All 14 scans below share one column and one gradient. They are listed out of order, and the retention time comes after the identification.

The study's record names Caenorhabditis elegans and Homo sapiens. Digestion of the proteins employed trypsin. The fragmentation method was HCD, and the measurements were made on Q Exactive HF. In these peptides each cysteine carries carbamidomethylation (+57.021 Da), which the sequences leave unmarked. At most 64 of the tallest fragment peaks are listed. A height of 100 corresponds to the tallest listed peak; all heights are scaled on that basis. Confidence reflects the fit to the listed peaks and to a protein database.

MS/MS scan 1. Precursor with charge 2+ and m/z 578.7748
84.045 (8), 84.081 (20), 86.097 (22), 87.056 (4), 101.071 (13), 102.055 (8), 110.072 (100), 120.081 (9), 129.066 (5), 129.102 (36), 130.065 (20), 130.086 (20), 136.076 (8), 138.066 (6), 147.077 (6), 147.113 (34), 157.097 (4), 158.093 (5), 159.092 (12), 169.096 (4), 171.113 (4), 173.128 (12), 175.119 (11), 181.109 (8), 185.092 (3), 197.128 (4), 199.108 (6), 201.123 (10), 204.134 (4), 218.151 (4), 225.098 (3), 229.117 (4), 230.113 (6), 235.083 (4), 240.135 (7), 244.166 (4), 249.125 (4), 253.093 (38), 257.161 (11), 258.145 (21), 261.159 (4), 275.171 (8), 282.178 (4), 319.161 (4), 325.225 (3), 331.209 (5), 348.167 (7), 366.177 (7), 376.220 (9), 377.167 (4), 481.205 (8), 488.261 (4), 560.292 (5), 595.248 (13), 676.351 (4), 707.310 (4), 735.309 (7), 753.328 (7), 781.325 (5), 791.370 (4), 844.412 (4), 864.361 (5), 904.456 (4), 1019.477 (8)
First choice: HDIDNWTQK
P(correct): 0.99
Alternatives: n/a
Assignments:
110.07 → immonium H
253.09 → b2
129.10 → y1-H2O
147.11 → y1
86.10 → immonium L/I
258.15 → y2-NH3
84.08 → immonium K-NH3
130.09 → y1-NH3
101.07 → immonium Q
595.25 → b5
159.09 → immonium W
257.16 → y2-H2O
201.12 → internal-DI-CO
376.22 → y3
275.17 → y2
84.05 → immonium Q-NH3
481.21 → b4
1019.48 → y8
348.17 → b3-H2O
366.18 → b3
753.33 → a6
230.11 → internal-TQ
781.33 → b6
864.36 → b7-H2O
904.46 → y7
235.08 → b2-H2O
229.12 → internal-DI
87.06 → immonium N
791.37 → y6
225.10 → a2
tR = 36.1 min

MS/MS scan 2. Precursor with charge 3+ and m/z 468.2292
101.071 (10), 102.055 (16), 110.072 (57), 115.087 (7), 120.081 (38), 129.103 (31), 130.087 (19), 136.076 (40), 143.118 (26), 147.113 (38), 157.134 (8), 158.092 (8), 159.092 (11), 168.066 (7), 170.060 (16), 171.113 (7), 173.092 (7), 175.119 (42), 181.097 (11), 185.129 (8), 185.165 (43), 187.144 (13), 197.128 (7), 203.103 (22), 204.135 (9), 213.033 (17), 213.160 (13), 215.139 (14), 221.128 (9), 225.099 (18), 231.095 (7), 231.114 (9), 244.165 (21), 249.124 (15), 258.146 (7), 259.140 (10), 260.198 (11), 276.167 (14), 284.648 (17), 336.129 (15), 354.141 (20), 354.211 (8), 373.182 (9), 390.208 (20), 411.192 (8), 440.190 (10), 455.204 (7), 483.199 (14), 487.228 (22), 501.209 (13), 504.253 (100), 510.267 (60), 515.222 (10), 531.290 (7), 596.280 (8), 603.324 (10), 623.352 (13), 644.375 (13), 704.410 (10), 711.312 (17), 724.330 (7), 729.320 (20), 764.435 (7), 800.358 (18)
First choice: ESHFIDAVNNTR
P(correct): 0.99
Alternatives: n/a
Assignments:
504.25 → y4
110.07 → immonium H
175.12 → y1
120.08 → immonium F
143.12 → internal-AV-CO
487.23 → y4-NH3
729.32 → b6
354.14 → b3
390.21 → y3
225.10 → internal-SH
800.36 → b7
711.31 → b6-H2O
102.06 → a1
336.13 → b3-H2O
276.17 → y2
483.20 → b4-H2O
501.21 → b4
603.32 → y5
259.14 → y2-NH3
373.18 → y3-NH3
158.09 → y1-NH3
596.28 → b5-H2O
171.11 → internal-AV
tR = 53.1 min

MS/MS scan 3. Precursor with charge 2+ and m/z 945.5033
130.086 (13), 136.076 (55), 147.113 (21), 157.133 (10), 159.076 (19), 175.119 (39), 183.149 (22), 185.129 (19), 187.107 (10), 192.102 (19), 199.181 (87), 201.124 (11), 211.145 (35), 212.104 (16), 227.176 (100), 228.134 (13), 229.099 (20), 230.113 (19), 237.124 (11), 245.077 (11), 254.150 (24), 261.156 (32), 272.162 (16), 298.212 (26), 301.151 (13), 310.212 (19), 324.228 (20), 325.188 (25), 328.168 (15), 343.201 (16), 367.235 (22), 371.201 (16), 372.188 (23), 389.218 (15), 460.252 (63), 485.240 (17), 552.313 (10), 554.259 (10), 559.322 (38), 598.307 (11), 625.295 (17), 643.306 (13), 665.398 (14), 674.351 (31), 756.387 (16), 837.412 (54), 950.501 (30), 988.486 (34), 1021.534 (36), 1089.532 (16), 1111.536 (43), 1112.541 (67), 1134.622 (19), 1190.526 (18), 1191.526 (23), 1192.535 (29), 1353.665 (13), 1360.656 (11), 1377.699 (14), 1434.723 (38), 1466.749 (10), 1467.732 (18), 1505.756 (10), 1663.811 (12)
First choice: ILASAGGGELAIYDVAQNK
P(correct): 0.99
Alternatives: n/a
Assignments:
227.18 → b2
199.18 → a2
460.25 → y4
136.08 → immonium Y
837.41 → y7
559.32 → y5
1434.72 → y14
1021.53 → y9
261.16 → y2
674.35 → y6
950.50 → y8
298.21 → b3
254.15 → internal-LAS-H2O
372.19 → y3-NH3
367.24 → b4-H2O
147.11 → y1
159.08 → internal-AS
1134.62 → y10
185.13 → internal-LA
230.11 → internal-ASA
371.20 → y3-H2O
212.10 → internal-ASA-H2O
272.16 → internal-LAS
756.39 → b9
389.22 → y3
1377.70 → y13
130.09 → y1-NH3
1663.81 → y17
1360.66 → y13-NH3
157.13 → internal-LA-CO
552.31 → b7-H2O
1505.76 → y15
tR = 123.8 min

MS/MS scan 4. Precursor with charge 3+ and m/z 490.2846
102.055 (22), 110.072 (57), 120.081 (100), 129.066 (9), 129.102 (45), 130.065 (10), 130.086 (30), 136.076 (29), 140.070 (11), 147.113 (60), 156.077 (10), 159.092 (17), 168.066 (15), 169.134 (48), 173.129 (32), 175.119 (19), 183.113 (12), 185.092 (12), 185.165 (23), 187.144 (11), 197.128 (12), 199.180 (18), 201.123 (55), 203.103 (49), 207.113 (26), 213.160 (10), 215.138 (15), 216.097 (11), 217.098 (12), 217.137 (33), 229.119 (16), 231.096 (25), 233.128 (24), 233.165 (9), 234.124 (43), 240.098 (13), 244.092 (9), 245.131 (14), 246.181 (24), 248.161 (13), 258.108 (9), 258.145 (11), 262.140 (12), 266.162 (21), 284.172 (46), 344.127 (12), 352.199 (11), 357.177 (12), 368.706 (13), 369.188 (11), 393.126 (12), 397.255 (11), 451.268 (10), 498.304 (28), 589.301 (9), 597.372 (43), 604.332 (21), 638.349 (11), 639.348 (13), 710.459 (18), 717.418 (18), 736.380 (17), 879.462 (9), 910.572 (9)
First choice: TEQSLSLIVTLHK
P(correct): 0.99
Alternatives: n/a
Assignments:
147.11 → y1
110.07 → immonium H
203.10 → a2
284.17 → y2
129.10 → y1-H2O
597.37 → y5
130.09 → y1-NH3
498.30 → y4
231.10 → b2
102.06 → immonium E
266.16 → y2-H2O
710.46 → y6
397.26 → y3
352.20 → internal-TLH
451.27 → internal-VTLH
910.57 → y8
tR = 108.3 min

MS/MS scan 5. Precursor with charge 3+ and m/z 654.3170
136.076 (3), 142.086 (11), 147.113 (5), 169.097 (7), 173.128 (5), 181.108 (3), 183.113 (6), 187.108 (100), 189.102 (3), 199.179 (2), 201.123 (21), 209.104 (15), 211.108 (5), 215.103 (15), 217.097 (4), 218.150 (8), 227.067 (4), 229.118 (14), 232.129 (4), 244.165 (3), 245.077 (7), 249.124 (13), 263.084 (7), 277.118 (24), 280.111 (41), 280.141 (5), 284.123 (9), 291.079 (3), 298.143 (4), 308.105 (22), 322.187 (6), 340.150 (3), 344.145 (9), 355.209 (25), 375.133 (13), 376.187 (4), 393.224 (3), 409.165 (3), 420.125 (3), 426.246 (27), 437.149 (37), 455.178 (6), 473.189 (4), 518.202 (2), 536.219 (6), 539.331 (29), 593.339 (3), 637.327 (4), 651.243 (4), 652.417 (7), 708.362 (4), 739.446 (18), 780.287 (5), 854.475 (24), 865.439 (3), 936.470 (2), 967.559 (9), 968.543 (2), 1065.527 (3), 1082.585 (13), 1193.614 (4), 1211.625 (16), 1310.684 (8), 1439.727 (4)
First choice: DVCFEVEDLDSIIAHAK
P(correct): 0.99
Alternatives: n/a
Assignments:
187.11 → a2
280.11 → internal-CF-CO
437.15 → internal-CFE
539.33 → y5
426.25 → y4
355.21 → y3
854.48 → y8
277.12 → internal-FE
308.11 → internal-CF
201.12 → y2-NH3
739.45 → y7
1211.63 → y11
215.10 → b2
209.10 → internal-AH
229.12 → internal-EV
249.12 → internal-FE-CO
375.13 → b3
1082.59 → y10
344.15 → internal-VED
967.56 → y9
1310.68 → y12
218.15 → y2
245.08 → internal-ED
652.42 → y6
322.19 → internal-IAH
536.22 → internal-VCFE
147.11 → y1
211.11 → internal-EV-H2O
280.14 → internal-AHA
376.19 → internal-FEV
1193.61 → y11-H2O
473.19 → internal-EVED
651.24 → b5
1439.73 → y13
227.07 → internal-ED-H2O
393.22 → internal-IAHA
181.11 → internal-AH-CO
tR = 142.1 min

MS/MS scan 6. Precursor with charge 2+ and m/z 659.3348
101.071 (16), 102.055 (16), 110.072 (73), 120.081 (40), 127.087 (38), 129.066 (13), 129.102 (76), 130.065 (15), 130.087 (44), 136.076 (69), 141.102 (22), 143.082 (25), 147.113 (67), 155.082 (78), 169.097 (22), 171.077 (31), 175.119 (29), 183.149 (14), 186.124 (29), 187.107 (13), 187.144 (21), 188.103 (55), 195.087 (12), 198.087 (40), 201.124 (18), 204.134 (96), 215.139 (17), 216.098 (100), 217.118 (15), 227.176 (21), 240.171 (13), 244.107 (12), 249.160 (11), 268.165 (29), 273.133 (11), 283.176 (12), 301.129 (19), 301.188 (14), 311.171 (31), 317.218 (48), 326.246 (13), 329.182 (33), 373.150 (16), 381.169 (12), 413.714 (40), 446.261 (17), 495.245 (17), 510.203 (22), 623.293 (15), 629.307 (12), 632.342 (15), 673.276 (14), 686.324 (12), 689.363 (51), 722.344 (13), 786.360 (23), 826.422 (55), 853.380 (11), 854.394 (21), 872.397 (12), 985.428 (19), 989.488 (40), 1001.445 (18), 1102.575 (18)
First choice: NTLYHGWELGK
P(correct): 0.99
Alternatives: n/a
Assignments:
216.10 → b2
204.13 → y2
129.10 → y1-H2O
110.07 → immonium H
136.08 → immonium Y
147.11 → y1
826.42 → y7
188.10 → a2
689.36 → y6
317.22 → y3
130.09 → y1-NH3
989.49 → y8
413.71 → y7 2+
198.09 → b2-H2O
329.18 → b3
311.17 → b3-H2O
186.12 → y2-H2O
187.14 → internal-TL-CO
854.39 → b7-H2O
301.13 → internal-YH
1102.58 → y9
1001.45 → b8
215.14 → internal-TL
495.25 → y8 2+
446.26 → y4
373.15 → internal-GWE
102.06 → immonium E
632.34 → y5
301.19 → a3
187.11 → y2-NH3
381.17 → internal-HGW
244.11 → internal-GW
629.31 → b5
686.32 → b6
195.09 → internal-HG
273.13 → internal-YH-CO
tR = 82.0 min

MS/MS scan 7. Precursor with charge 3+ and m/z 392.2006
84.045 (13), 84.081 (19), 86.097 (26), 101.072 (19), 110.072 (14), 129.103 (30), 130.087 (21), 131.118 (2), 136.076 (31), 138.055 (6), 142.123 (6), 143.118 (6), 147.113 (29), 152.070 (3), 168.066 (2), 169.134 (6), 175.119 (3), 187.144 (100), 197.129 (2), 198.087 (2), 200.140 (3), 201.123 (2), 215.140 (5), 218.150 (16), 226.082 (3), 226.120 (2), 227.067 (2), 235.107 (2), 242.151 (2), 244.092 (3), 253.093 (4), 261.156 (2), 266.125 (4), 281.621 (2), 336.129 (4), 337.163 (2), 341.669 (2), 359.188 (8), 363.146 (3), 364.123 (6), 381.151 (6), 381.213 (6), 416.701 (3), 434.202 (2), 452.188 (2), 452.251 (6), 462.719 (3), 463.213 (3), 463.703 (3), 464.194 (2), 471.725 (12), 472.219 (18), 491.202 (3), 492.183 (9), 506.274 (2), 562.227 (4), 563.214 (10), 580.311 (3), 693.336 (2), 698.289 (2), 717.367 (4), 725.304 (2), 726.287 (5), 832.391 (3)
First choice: TIQDHQAYAK
P(correct): 0.99
Alternatives: n/a
Assignments:
187.14 → a2
136.08 → immonium Y
129.10 → y1-H2O
147.11 → y1
86.10 → immonium L/I
130.09 → y1-NH3
84.08 → immonium K-NH3
101.07 → immonium Q
472.22 → y8-NH3 2+
218.15 → y2
110.07 → immonium H
84.05 → immonium Q-NH3
471.73 → y8-H2O 2+
359.19 → y6 2+
381.21 → y3
452.25 → y4
381.15 → internal-QDH
215.14 → b2
717.37 → y6
253.09 → internal-DH
266.13 → internal-HQ
200.14 → y2-H2O
832.39 → y7
580.31 → y5
416.70 → y7 2+
244.09 → internal-QD
452.19 → internal-DHQA
235.11 → internal-AY
201.12 → y2-NH3
337.16 → internal-HQA
197.13 → b2-H2O
434.20 → internal-QAYA
242.15 → internal-IQ
tR = 16.1 min

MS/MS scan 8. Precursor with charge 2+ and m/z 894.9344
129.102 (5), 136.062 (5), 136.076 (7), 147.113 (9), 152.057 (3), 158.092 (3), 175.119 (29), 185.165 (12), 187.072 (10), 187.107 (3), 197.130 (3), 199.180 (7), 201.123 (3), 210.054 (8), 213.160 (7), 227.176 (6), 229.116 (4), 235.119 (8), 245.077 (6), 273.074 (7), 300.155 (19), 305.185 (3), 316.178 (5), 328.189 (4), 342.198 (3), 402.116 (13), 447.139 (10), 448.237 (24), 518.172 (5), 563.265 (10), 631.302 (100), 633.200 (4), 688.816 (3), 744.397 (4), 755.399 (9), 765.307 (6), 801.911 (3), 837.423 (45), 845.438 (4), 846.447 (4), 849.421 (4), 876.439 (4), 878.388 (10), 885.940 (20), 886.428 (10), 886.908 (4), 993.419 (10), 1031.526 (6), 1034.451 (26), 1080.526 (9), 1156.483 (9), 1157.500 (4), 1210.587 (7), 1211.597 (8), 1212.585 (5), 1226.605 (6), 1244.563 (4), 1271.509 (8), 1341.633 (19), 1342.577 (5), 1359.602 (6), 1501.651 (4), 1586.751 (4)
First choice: DALIDARPSSAEDCIR
P(correct): 0.99
Alternatives: n/a
Assignments:
631.30 → y11 2+
837.42 → y15 2+
175.12 → y1
1034.45 → y9
448.24 → y3
885.94 → precursor-H2O 2+
1341.63 → b13
300.16 → b3
886.43 → precursor-NH3 2+
187.07 → b2
563.27 → y4
1080.53 → b11-NH3
755.40 → b7
199.18 → internal-LI-CO
1359.60 → y12-NH3
1226.61 → b12
227.18 → internal-LI
245.08 → internal-ED
1244.56 → y11-NH3
1501.65 → b14
801.91 → y14 2+
688.82 → y12 2+
158.09 → y1-NH3
tR = 79.2 min

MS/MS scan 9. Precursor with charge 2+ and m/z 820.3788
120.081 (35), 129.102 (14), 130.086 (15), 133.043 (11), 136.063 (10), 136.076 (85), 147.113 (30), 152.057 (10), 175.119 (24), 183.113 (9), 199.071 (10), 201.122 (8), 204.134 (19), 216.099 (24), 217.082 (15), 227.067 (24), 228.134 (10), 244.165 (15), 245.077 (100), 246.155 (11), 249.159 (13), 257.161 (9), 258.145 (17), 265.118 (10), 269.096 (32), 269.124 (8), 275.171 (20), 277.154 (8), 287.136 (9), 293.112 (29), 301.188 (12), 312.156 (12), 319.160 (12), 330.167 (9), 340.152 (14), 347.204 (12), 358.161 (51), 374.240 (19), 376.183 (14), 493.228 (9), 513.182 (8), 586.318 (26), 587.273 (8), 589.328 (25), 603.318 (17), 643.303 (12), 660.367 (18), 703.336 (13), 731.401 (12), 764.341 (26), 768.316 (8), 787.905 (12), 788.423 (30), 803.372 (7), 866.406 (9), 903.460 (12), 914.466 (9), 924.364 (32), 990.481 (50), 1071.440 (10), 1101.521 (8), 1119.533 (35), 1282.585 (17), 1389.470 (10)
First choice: EDIYESDGAASQVQK
P(correct): 0.99
Alternatives: n/a
Assignments:
245.08 → b2
136.08 → immonium Y
358.16 → b3
990.48 → y10
1119.53 → y11
788.42 → y8
147.11 → y1
293.11 → internal-YE
589.33 → y5
227.07 → b2-H2O
216.10 → internal-SQ
275.17 → y2
374.24 → y3
660.37 → y6
1282.59 → y12
258.15 → y2-NH3
130.09 → y1-NH3
217.08 → a2
340.15 → b3-H2O
129.10 → y1-H2O
249.16 → internal-IY-CO
903.46 → y9
731.40 → y7
265.12 → internal-YE-CO
228.13 → internal-QV
257.16 → y2-H2O
493.23 → internal-IYES
287.14 → internal-ASQ
330.17 → a3
269.12 → internal-ASQ-H2O
277.15 → internal-IY
1101.52 → y11-H2O
tR = 53.4 min

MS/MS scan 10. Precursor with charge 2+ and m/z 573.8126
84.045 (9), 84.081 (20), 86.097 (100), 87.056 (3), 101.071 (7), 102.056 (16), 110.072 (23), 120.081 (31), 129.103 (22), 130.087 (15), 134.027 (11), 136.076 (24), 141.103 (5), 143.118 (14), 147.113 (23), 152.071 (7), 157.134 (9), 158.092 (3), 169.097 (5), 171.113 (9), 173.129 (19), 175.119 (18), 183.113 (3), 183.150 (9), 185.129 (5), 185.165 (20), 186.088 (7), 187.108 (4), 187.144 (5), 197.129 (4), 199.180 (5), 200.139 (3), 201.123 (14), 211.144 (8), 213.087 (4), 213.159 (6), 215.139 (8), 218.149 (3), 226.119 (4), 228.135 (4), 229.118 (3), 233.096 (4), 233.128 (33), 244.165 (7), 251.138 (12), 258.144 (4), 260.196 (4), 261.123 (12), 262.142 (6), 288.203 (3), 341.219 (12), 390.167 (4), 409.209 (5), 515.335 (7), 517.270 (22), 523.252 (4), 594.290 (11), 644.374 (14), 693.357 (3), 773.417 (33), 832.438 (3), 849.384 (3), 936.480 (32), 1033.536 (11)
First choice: IPYEELNIR
P(correct): 0.99
Alternatives: n/a
Assignments:
86.10 → immonium L/I
773.42 → y6
936.48 → y7
136.08 → immonium Y
517.27 → y8 2+
175.12 → y1
102.06 → immonium E
644.37 → y5
341.22 → internal-LNI
1033.54 → y8
183.15 → a2
84.05 → immonium E-H2O
211.14 → b2
515.34 → y4
390.17 → internal-PYE
87.06 → immonium N
158.09 → y1-NH3
288.20 → y2
tR = 94.3 min

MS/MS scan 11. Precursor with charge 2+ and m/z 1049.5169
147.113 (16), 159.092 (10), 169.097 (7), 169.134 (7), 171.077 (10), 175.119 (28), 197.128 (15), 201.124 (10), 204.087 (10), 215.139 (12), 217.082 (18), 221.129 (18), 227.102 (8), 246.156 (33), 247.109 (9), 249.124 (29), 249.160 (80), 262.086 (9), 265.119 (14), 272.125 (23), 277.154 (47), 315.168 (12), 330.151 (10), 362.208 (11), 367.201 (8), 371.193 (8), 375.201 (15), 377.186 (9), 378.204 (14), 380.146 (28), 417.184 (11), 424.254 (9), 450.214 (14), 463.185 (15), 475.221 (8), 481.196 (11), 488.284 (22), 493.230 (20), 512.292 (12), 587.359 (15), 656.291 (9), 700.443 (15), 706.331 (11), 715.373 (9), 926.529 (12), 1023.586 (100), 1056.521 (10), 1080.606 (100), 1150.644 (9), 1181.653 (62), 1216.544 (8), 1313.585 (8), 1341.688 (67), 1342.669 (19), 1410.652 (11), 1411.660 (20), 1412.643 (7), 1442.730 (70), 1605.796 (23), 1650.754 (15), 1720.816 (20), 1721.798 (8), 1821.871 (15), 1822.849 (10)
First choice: YITDYTCTGPPELVLEAR
P(correct): 0.99
Alternatives: n/a
Assignments:
1080.61 → y10
1023.59 → y9
249.16 → a2
1442.73 → y13
1341.69 → y12
1181.65 → y11
277.15 → b2
246.16 → y2
380.15 → internal-TDY
175.12 → y1
1605.80 → y14
488.28 → y4
1720.82 → y15
493.23 → b4
217.08 → internal-TD
700.44 → y6
1821.87 → y16
375.20 → y3
197.13 → internal-IT-H2O
587.36 → y5
378.20 → b3
265.12 → internal-YT
215.14 → internal-IT
512.29 → y9 2+
926.53 → y8
481.20 → internal-TDYT
247.11 → internal-YT-H2O
262.09 → internal-TC
656.29 → b5
227.10 → internal-PE
475.22 → b4-H2O
tR = 139.2 min

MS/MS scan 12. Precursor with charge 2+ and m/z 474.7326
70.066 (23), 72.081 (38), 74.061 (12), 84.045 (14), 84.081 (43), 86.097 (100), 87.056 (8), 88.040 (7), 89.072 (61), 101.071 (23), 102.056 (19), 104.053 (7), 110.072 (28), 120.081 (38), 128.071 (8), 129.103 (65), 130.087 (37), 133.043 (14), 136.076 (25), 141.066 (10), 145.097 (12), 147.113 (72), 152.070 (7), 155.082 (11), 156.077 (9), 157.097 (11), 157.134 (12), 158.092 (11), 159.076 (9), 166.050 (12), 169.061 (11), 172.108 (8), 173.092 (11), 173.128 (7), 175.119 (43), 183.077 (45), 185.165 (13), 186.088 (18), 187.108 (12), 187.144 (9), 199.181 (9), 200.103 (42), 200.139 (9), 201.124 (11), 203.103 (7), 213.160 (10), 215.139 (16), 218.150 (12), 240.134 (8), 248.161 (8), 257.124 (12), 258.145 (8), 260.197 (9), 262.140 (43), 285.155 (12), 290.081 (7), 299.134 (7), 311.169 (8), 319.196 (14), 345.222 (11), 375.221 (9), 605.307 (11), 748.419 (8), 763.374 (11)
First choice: ANSAMEGIR
P(correct): 0.90
Alternatives: n/a
Assignments:
86.10 → immonium L/I
175.12 → y1
102.06 → immonium E
186.09 → b2
84.05 → immonium E-H2O
763.37 → y7
605.31 → y5
158.09 → a2
169.06 → b2-NH3
345.22 → y3
87.06 → immonium N
104.05 → immonium M
tR = 31.3 min

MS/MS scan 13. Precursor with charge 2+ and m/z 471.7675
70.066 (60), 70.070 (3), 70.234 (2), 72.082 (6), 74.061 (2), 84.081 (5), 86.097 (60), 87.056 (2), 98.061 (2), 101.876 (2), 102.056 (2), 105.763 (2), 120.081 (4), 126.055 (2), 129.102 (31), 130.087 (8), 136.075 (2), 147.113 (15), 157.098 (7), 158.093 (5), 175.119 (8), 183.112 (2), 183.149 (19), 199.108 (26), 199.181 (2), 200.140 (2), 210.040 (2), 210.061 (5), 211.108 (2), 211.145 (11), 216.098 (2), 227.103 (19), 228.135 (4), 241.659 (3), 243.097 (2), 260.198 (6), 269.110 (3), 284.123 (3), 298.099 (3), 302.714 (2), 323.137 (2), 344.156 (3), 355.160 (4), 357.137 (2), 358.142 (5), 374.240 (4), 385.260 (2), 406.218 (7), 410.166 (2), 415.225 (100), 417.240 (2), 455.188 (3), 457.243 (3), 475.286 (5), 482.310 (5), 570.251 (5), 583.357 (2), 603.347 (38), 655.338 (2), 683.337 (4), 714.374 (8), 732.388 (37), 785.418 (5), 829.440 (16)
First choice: LPEGATNIK
P(correct): 0.99
Alternatives: n/a
Assignments:
415.23 → y8 2+
86.10 → immonium L/I
70.07 → immonium P
603.35 → y6
732.39 → y7
129.10 → y1-H2O
199.11 → internal-PE-CO
227.10 → internal-PE
183.15 → a2
829.44 → y8
147.11 → y1
211.15 → b2
130.09 → y1-NH3
714.37 → y7-H2O
406.22 → y8-H2O 2+
260.20 → y2
570.25 → internal-PEGATN
475.29 → y4
84.08 → immonium K-NH3
228.14 → internal-NI
374.24 → y3
683.34 → b7
355.16 → internal-PEGA
344.16 → internal-GATN
284.12 → internal-PEG
216.10 → internal-TN
655.34 → a7
102.06 → immonium E
87.06 → immonium N
74.06 → immonium T
200.14 → internal-NI-CO
tR = 41.8 min

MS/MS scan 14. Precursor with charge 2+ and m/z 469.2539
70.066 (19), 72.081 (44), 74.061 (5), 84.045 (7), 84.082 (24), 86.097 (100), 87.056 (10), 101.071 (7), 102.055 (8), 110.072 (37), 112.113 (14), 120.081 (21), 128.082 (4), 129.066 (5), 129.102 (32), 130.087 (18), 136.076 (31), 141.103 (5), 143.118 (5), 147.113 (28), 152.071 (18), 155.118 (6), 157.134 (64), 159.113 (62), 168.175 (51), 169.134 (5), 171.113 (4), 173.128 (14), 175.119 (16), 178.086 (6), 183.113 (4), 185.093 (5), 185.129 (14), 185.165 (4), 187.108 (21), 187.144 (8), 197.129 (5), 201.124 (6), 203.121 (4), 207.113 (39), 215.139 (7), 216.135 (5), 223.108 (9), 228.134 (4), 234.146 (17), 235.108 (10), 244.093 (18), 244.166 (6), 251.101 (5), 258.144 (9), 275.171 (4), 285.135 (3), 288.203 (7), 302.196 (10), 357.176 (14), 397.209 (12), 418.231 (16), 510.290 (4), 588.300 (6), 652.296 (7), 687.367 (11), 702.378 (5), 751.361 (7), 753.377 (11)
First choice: AINEIYSK
P(correct): 0.98
Alternatives: n/a
Assignments:
86.10 → immonium L/I
157.13 → a2
129.10 → y1-H2O
136.08 → immonium Y
147.11 → y1
84.08 → immonium K-NH3
130.09 → y1-NH3
234.15 → y2
357.18 → internal-INE
185.13 → b2
397.21 → y3
753.38 → y6
87.06 → immonium N
102.06 → immonium E
84.05 → immonium E-H2O
216.14 → y2-H2O
510.29 → y4
tR = 43.2 min